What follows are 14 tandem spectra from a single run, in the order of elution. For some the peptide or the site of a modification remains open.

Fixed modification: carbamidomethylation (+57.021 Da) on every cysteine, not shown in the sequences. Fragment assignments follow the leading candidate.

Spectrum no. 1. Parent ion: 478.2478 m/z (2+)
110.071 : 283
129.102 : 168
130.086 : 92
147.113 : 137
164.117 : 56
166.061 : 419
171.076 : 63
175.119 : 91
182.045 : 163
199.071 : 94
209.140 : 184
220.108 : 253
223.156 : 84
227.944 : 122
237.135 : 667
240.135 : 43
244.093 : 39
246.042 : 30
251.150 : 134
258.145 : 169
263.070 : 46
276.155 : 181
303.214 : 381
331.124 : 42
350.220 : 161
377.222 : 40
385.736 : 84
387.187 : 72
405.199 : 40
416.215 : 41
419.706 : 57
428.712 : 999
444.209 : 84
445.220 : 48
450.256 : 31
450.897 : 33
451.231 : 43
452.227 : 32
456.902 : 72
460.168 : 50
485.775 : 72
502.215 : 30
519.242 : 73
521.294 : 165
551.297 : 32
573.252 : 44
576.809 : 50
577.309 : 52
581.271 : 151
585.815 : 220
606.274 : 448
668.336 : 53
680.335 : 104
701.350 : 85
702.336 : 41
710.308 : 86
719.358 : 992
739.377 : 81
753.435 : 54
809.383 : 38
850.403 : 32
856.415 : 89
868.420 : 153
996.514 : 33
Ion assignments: 147.113 y1 +K | 276.155 y2 +E | 405.199 y3 +E | 519.242 y4 +N | 606.274 y5 +S | 719.358 y6 +L | 856.415 y7 +H | 428.712 y7²⁺ | 237.135 b2 +VH | 350.220 b3 +L | 551.297 b5 +SN | 680.335 b6 +E | 809.383 b7 +E | 129.102 y1-H2O | 130.086 y1-NH3 | 258.145 y2-H2O | 387.187 y3-H2O | 502.215 y4-NH3 | 701.350 y6-H2O | 702.336 y6-NH3 | 419.706 y7-H2O²⁺ | 209.140 a2 | 223.156 HL-CO internal | 244.093 NE internal | 251.150 HL internal | 331.124 SNE internal | 444.209 LSNE internal | 452.227 HLSN internal | 460.168 SNEE internal | 110.071 Imm-H
ID: VHLSNEEK
Estimated confidence: 99%
Modified residues: none
Calculated monoisotopic mass: 954.4771 Da
Matched intensity: 62%
Precursor neutral mass: 954.481 Da
Order not fixed by the main ion series: none

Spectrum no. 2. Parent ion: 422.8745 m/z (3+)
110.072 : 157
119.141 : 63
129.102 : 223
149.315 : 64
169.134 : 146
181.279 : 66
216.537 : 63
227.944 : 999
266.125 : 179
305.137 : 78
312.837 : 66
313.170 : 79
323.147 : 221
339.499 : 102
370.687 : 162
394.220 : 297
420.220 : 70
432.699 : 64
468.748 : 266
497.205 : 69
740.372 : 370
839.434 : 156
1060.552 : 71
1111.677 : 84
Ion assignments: 740.372 y7 | 370.687 y7²⁺ | 839.434 y8 +V | 420.220 y8²⁺ | 468.748 y9²⁺ +P | 129.102 y1-H2O | 110.072 Imm-H
ID: ESNPVGSHQSPK
Estimated confidence: 90%
Modified residues: none
Calculated monoisotopic mass: 1265.6000 Da
Matched intensity: 34%
Precursor neutral mass: 1265.602 Da
Order not fixed by the main ion series: E1-N3, G6-K12

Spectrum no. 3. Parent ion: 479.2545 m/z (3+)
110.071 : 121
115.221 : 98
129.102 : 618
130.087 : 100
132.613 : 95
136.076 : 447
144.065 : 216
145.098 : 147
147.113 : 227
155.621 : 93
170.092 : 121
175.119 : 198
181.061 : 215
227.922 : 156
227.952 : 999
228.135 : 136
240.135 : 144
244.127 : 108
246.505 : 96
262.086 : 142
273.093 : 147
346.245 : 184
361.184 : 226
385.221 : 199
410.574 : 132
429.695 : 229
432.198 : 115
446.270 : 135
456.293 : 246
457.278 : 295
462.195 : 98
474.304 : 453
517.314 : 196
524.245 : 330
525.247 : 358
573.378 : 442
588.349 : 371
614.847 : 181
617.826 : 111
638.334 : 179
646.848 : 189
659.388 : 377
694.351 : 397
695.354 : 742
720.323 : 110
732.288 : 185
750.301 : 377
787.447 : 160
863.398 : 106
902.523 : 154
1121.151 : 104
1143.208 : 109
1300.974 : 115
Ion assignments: 147.113 y1 +K | 346.245 y3 +KA | 474.304 y4 +Q | 573.378 y5 +V | 902.523 y8 +SEL | 646.848 y11²⁺ +M(+15.99)DK | 144.065 b1 +(+42.01)-T | 750.301 b6 | 863.398 b7 +L | 432.198 b7²⁺ | 129.102 y1-H2O | 130.087 y1-NH3 | 456.293 y4-H2O | 457.278 y4-NH3 | 614.847 y11-CH4SO²⁺ | 638.334 y11-NH3²⁺ | 273.093 b2-H2O | 732.288 b6-H2O
ID: (+42.01)-TM(+15.99)DKSELVQKAK
Estimated confidence: 99%
Modified residues: acetylation on the N-terminus and oxidation on M2
Calculated monoisotopic mass: 1434.7388 Da
Matched intensity: 36%
Precursor neutral mass: 1434.742 Da
Order not fixed by the main ion series: M2-K4, S5-E6, K10-A11

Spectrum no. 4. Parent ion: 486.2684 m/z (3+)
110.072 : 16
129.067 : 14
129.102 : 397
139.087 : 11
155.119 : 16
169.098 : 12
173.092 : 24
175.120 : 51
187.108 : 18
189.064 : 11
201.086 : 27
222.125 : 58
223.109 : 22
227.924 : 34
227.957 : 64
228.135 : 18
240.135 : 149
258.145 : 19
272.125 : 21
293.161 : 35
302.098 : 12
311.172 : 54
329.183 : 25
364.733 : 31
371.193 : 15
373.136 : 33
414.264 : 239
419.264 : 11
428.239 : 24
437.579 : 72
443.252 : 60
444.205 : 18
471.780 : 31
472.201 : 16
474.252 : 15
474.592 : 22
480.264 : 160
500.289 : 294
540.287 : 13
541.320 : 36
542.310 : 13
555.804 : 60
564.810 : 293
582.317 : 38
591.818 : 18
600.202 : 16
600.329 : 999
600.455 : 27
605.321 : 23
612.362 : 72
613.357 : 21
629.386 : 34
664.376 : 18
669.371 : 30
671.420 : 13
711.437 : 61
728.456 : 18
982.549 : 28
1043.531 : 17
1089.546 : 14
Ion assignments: 175.120 y1 +R | 629.386 y5 | 728.456 y6 +V | 364.733 y6²⁺ | 414.264 y7²⁺ +V | 471.780 y8²⁺ +D | 500.289 y9²⁺ +G | 564.810 y10²⁺ +E | 600.329 y11²⁺ +A | 664.376 y12²⁺ +K | 443.252 y12³⁺ | 258.145 b2 +EK | 329.183 b3 +A | 428.239 y3-NH3 | 541.320 y4-NH3 | 612.362 y5-NH3 | 982.549 y9-NH3 | 555.804 y10-H2O²⁺ | 591.818 y11-NH3²⁺ | 240.135 b2-H2O | 311.172 b3-H2O | 480.264 prec-H2O³⁺ | 173.092 AE-CO internal | 201.086 AE internal | 228.135 LN internal | 272.125 GDV internal | 302.098 EGD internal | 371.193 GDVV internal | 373.136 AEGD internal
ID: EKAEGDVVALNRR
Estimated confidence: 99%
Modified residues: none
Calculated monoisotopic mass: 1455.7794 Da
Matched intensity: 71%
Protein's organism: Heterocephalus glaber
Precursor neutral mass: 1455.783 Da
Order not fixed by the main ion series: A9-R12

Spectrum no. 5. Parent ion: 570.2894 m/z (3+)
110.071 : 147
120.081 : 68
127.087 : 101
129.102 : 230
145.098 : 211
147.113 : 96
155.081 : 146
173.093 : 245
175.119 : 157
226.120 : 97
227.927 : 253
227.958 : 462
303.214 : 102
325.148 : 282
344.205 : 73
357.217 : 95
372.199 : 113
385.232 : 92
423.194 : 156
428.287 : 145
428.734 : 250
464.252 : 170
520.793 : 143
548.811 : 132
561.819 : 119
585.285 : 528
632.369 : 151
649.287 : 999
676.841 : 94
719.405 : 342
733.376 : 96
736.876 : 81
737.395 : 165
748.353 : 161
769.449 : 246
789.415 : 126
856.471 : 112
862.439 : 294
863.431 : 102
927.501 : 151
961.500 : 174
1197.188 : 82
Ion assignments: 147.113 y1 +K | 423.194 y3 +M(+15.99)E | 649.287 y5 +PE | 325.148 y5²⁺ | 748.353 y6 +V | 733.376 y12²⁺ | 173.093 b2 +AT | 357.217 b4 +AL | 862.439 b8 | 961.500 b9 +V | 129.102 y1-H2O | 585.285 y5-CH4SO | 155.081 b2-H2O | 226.120 b3-H2O | 145.098 a2
ID: ATALM(+15.99)TKEVVPEM(+15.99)EK
Estimated confidence: 99%
Modified residues: oxidation on M5 and oxidation on M13
Calculated monoisotopic mass: 1707.8423 Da
Matched intensity: 48%
Precursor neutral mass: 1707.846 Da
Order not fixed by the main ion series: A1-T2, M5-E8, P11-E12, M13-E14

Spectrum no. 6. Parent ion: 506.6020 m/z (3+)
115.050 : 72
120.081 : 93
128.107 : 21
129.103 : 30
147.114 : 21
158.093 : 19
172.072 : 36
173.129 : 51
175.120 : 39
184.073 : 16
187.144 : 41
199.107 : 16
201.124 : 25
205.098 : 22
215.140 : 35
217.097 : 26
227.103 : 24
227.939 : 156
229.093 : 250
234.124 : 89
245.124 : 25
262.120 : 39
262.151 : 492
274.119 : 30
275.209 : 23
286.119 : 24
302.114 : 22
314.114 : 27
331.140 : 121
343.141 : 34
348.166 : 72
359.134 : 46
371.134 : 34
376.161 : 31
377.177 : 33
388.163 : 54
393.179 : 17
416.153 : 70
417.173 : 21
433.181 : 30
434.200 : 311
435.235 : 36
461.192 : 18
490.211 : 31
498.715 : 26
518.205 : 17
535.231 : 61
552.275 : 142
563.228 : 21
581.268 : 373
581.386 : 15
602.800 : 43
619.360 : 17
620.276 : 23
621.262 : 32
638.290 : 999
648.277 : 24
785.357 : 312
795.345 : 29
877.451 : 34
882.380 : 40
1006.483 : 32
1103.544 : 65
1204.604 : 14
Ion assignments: 147.114 y1 +K | 275.209 y2 +K | 619.360 y5 +ACL | 877.451 y7 +EE | 1006.483 y8 +E | 1103.544 y9 +P | 552.275 y9²⁺ | 1204.604 y10 +T | 602.800 y10²⁺ | 201.124 b2 +VT | 129.103 y1-H2O | 173.129 a2
ID: VTLTPEEEACLKK
Estimated confidence: 90%
Modified residues: only the fixed ones
Calculated monoisotopic mass: 1516.7807 Da
Matched intensity: 10%
Precursor neutral mass: 1516.784 Da
Order not fixed by the main ion series: V1-T2, A9-L11
Likely also present: GGNFGFGDSR (2+), giving 115.050 b2 | 175.120 y1 | 229.093 b3 | 262.151 y2 | 376.161 b4 | 377.177 y3 | 433.181 b5 | 434.200 y4 | 581.268 y5 | 638.290 y6 | 785.357 y7

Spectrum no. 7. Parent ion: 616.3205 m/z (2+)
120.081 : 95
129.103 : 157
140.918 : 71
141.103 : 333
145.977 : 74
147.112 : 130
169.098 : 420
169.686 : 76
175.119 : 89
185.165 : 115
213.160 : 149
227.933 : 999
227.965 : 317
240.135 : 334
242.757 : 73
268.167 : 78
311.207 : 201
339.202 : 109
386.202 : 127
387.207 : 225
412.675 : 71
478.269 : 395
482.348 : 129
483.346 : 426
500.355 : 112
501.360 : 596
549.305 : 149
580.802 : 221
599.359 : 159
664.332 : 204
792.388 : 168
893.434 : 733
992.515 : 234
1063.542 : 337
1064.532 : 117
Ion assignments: 147.112 y1 +K | 478.269 y4 +PSF | 549.305 y5 +A | 664.332 y6 +D | 792.388 y7 +Q | 893.434 y8 +T | 992.515 y9 +V | 1063.542 y10 +A | 580.802 y11²⁺ +P | 169.098 b2 +AP | 240.135 b3 +A | 339.202 b4 +V | 129.103 y1-H2O | 141.103 a2 | 311.207 a4 | 268.167 PAV internal | 120.081 Imm-F
ID: APAVTQDAPSFK
Estimated confidence: 99%
Modified residues: none
Calculated monoisotopic mass: 1230.6245 Da
Matched intensity: 52%
Precursor neutral mass: 1230.626 Da
Order not fixed by the main ion series: P9-F11

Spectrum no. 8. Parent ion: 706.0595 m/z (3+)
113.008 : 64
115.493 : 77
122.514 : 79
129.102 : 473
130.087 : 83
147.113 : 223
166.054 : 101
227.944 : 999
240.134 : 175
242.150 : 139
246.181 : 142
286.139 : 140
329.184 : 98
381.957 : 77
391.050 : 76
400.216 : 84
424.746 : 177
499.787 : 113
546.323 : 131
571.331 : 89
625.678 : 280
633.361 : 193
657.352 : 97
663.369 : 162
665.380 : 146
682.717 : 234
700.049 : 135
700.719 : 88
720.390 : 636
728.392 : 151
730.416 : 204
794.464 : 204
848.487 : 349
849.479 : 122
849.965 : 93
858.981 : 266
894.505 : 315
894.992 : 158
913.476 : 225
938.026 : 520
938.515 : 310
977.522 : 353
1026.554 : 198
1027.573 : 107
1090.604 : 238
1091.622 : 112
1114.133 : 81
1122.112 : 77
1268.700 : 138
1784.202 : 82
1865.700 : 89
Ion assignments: 147.113 y1 +K | 246.181 y2 +V | 546.323 y5 +TAQ | 633.361 y6 +S | 720.390 y7 +S | 848.487 y8 +K | 424.746 y8²⁺ | 977.522 y9 +E | 1090.604 y10 +L | 730.416 y14²⁺ | 794.464 y15²⁺ +K | 858.981 y16²⁺ +E | 894.505 y17²⁺ +A | 938.026 y18²⁺ +S | 625.678 y18³⁺ | 242.150 b3 +AGL | 329.184 b4 +S | 400.216 b5 +A | 657.352 b7 +EK | 728.392 b8 +A | 913.476 b10 +QG | 1026.554 b11 +L | 1268.700 b13 +LE | 129.102 y1-H2O | 130.087 y1-NH3 | 849.965 y16-H2O²⁺ | 700.049 prec-H2O³⁺
ID: AGLSAEKAQGLLEKSSTAQVK
Estimated confidence: 99%
Modified residues: none
Calculated monoisotopic mass: 2115.1535 Da
Matched intensity: 62%
Protein's organism: Heterocephalus glaber
Precursor neutral mass: 2115.157 Da
Order not fixed by the main ion series: A1-L3, Q9-G10, T17-Q19

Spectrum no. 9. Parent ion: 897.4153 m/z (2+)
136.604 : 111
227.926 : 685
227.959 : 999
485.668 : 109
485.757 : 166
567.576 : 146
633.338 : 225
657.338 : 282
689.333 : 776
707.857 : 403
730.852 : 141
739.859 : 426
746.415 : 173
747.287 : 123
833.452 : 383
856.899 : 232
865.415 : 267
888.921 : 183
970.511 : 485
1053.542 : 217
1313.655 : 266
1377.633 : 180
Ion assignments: 633.338 y7 | 746.415 y8 +L | 833.452 y9 +S | 970.511 y10 +H | 485.757 y10²⁺ | 689.333 y13²⁺ +PYM(+15.99) | 739.859 y14²⁺ +T | 1053.542 y11-CH4SO | 1313.655 y13-CH4SO | 657.338 y13-CH4SO²⁺ | 707.857 y14-CH4SO²⁺ | 730.852 y14-H2O²⁺ | 865.415 prec-CH4SO²⁺ | 888.921 prec-NH3²⁺
ID: WETPYM(+15.99)HSLAAAASSR
Estimated confidence: 90%
Modified residues: oxidation on M6
Calculated monoisotopic mass: 1792.8203 Da
Matched intensity: 63%
Protein's organism: Heterocephalus glaber
Precursor neutral mass: 1792.816 Da
Order not fixed by the main ion series: W1-E2, P4-M6, A10-R16

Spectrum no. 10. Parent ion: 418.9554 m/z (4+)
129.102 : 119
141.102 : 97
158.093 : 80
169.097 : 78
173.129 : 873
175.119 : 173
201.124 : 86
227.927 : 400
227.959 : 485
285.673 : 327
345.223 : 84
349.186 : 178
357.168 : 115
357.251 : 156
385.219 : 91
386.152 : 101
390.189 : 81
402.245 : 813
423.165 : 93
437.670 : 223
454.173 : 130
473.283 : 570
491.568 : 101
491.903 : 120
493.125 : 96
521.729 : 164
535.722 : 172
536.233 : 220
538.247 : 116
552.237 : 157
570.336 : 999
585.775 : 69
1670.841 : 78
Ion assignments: 175.119 y1 +R | 402.245 y3 +VQ | 473.283 y4 +A | 570.336 y5 +P | 285.673 y5²⁺ | 158.093 y1-NH3 | 385.219 y3-NH3 | 349.186 y7-NH3²⁺ | 141.102 PA-CO internal | 169.097 PA internal
ID: QSQEEM(+15.99)LPSGPAVQR
Estimated confidence: 90%
Modified residues: oxidation on M6
Calculated monoisotopic mass: 1671.7886 Da
Matched intensity: 45%
Protein's organism: Mus musculus
Precursor neutral mass: 1671.792 Da
Order not fixed by the main ion series: Q1-G10, V13-Q14

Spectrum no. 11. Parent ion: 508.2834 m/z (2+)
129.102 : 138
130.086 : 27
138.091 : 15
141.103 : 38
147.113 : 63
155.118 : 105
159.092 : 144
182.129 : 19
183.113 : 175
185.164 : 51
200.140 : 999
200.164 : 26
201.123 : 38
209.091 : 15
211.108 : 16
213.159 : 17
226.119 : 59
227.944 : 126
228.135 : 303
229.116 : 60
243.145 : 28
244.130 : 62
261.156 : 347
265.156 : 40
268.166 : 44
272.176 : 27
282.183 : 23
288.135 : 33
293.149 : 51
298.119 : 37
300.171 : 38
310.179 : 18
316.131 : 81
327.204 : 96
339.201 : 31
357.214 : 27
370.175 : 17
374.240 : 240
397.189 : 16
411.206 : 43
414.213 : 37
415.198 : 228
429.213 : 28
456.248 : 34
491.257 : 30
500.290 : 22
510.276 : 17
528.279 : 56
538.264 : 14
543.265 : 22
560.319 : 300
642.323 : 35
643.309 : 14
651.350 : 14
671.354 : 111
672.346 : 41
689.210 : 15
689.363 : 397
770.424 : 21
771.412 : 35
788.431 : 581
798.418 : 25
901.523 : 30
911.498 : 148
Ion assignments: 147.113 y1 +K | 261.156 y2 +N | 374.240 y3 +L | 560.319 y4 +W | 689.363 y5 +E | 788.431 y6 +V | 901.523 y7 +L | 228.135 b2 +NL | 327.204 b3 +V | 456.248 b4 +E | 642.323 b5 +W | 129.102 y1-H2O | 130.086 y1-NH3 | 243.145 y2-H2O | 244.130 y2-NH3 | 357.214 y3-NH3 | 671.354 y5-H2O | 770.424 y6-H2O | 211.108 b2-NH3 | 310.179 b3-NH3 | 200.140 a2 | 185.164 LV-CO internal | 201.123 VE-CO internal | 213.159 LV internal | 229.116 VE internal | 272.176 WL-CO internal | 288.135 EW-CO internal | 298.119 EW-H2O internal | 300.171 WL internal | 316.131 EW internal | 397.189 VEW-H2O internal | 411.206 EWL-H2O internal | 414.213 WLN internal | 415.198 VEW internal | 429.213 EWL internal | 528.279 LVEW internal | 159.092 Imm-W
ID: NLVEWLNK
Estimated confidence: 99%
Modified residues: none
Calculated monoisotopic mass: 1014.5498 Da
Matched intensity: 80%
Protein's organism: Heterocephalus glaber
Precursor neutral mass: 1014.552 Da
Order not fixed by the main ion series: none

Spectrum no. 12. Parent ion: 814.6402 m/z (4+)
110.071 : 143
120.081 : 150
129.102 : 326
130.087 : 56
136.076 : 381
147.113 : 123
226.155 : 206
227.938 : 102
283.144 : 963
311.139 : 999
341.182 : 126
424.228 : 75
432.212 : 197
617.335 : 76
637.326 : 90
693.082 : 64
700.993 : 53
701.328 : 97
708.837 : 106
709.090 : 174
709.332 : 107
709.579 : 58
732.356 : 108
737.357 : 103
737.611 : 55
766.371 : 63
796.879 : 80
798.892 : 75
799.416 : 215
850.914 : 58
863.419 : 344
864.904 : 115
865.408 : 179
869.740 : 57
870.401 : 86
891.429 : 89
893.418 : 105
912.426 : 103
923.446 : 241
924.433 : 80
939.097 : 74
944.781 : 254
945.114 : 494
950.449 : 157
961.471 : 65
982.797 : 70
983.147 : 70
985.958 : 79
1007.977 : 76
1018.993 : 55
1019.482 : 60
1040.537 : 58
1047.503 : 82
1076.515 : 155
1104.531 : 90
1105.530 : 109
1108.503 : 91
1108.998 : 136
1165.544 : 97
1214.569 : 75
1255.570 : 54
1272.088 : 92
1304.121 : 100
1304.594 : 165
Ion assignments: 147.113 y1 +K | 637.326 y5 | 766.371 y6 +E | 863.419 y7 +P | 432.212 y7²⁺ | 950.449 y8 +S | 1047.503 y9 +P | 1104.531 y10 +G | 700.993 y17³⁺ | 1108.503 y18²⁺ +D | 869.740 y21³⁺ +DYL | 912.426 y22³⁺ +K | 944.781 y23³⁺ +P | 708.837 y23⁴⁺ | 311.139 b2 +YF | 424.228 b3 +L | 1040.537 b8 | 1007.977 b15²⁺ | 1076.515 b16²⁺ +H | 129.102 y1-H2O | 130.087 y1-NH3 | 799.416 y7-CH4SO | 283.144 a2 | 226.155 PK internal | 341.182 PKD internal | 732.356 PKDYLD internal | 110.071 Imm-H | 120.081 Imm-F | 136.076 Imm-Y | 701.328 y17³⁺ iso1 | 709.090 y23⁴⁺ iso1 | 945.114 y23³⁺ iso1 | 1105.530 y10 iso1 | 1108.998 y18²⁺ iso1
ID: YFLPKDYLDTYYRFEHGPSPETEM(+15.99)IK
Estimated confidence: 99%
Modified residues: oxidation on M24
Calculated monoisotopic mass: 3254.5271 Da
Matched intensity: 72%
Protein's organism: Heterocephalus glaber
Precursor neutral mass: 3254.532 Da
Order not fixed by the main ion series: Y1-F2, D6-L8, T10-E15, T22-I25

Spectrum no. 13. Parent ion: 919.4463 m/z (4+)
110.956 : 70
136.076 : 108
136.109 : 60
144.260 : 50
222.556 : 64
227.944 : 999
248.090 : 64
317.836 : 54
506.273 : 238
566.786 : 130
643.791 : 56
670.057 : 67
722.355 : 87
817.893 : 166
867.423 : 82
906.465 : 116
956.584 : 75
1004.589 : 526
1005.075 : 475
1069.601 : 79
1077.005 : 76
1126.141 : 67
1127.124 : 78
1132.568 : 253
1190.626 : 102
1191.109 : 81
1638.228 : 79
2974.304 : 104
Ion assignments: 506.273 y4 | 722.355 y6 +TD | 906.465 y8 +AL | 1132.568 y10 +PE | 566.786 y10²⁺ | 817.893 b16²⁺ | 867.423 b17²⁺ +V | 1077.005 b21²⁺ | 136.076 Imm-Y
ID: MKGYSFGHPSSVAGEVVFNTGLGGYPEALTDPAYR
Estimated confidence: 60%
Next best: another sequence or form (prob. 40%)
Precursor neutral mass: 3673.756 Da

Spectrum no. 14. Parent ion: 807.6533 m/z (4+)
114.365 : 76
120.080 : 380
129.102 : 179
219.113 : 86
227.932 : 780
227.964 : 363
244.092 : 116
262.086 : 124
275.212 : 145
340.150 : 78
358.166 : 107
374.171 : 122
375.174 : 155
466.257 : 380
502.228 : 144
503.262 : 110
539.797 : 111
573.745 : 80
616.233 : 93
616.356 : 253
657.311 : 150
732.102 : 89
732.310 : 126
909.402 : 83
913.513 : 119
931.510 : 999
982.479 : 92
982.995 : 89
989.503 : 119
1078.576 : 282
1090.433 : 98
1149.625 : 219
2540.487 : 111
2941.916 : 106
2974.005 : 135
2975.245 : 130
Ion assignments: 275.212 y2 +KK | 931.510 y8 | 466.257 y8²⁺ | 1078.576 y9 +F | 539.797 y9²⁺ | 1149.625 y10 +A | 982.479 y17²⁺ | 503.262 b4 | 616.356 b5 +I | 989.503 b8 +PFE | 129.102 y1-H2O | 913.513 y8-H2O | 219.113 AF internal | 244.092 NE internal | 262.086 NM(+15.99) internal | 374.171 PFE internal | 502.228 PFEQ internal | 657.311 PETTLD internal | 120.080 Imm-F
ID: IKNM(+15.99)IPFEQM(+15.99)TIEDLNEAFPETTLDKK
Estimated confidence: 90%
Modified residues: oxidation on M4 and oxidation on M10
Calculated monoisotopic mass: 3226.5778 Da
Matched intensity: 60%
Protein's organism: Heterocephalus glaber
Precursor neutral mass: 3226.584 Da
Order not fixed by the main ion series: I1-M4, P6-E8, Q9-M10, T11-E17, P20-D25

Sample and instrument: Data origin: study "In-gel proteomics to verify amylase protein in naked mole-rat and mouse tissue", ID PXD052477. Organisms in this study: Mus musculus and Heterocephalus glaber. The study asks how naked mole-rat hearts handle glycogen under anoxia and whether amylase protein is present in naked mole-rat and mouse organs. Heart, liver and brain homogenates from both species were separated by SDS-PAGE, and bands in the expected amylase size ranges were excised and analysed by proteomics to verify amylase. Experimental condition: extract: in-gel tryptic digest. Peptides were generated by digestion with trypsin. Spectra were acquired by HCD fragmentation; the instrument was Orbitrap Exploris 480.